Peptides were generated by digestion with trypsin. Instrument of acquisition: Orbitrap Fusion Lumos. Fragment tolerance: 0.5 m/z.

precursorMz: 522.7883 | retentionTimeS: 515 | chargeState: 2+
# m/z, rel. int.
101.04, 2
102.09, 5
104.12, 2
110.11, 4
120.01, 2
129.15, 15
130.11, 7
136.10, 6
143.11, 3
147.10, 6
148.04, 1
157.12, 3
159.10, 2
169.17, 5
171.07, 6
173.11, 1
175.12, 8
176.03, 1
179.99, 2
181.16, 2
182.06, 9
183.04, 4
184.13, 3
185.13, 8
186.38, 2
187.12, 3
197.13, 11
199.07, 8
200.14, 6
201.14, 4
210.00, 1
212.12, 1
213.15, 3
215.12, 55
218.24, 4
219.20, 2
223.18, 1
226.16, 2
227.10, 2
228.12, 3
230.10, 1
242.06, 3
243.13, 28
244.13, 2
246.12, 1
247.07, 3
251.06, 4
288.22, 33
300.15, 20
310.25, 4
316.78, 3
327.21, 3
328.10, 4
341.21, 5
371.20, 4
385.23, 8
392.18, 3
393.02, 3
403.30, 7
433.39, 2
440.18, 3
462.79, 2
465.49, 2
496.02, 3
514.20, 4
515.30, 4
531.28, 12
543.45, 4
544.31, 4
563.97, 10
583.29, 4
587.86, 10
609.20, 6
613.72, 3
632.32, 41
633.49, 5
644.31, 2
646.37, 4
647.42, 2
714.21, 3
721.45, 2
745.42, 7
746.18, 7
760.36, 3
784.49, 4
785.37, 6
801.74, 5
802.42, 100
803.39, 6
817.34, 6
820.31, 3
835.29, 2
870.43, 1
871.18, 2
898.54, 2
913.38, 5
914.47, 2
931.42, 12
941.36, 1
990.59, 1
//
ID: LEGLTQDLR
Confidence: 99%
Elemental formula: C44H77N13O16
Precursor mass error: +0.9 ppm
Bond coverage: 8 of 8
Observed mass: 1043.562 Da
Order not fixed by the main ion series: none
Fragment matches:
157.12,y1-H2O
175.12,y1
215.12,a2
243.13,b2
288.22,y2
300.15,b3
403.30,y3
531.28,y4
632.32,y5
633.49,y5 isotope
745.42,y6
784.49,y7-H2O
785.37,y7-NH3
802.42,y7
803.39,y7 isotope
870.43,b8
931.42,y8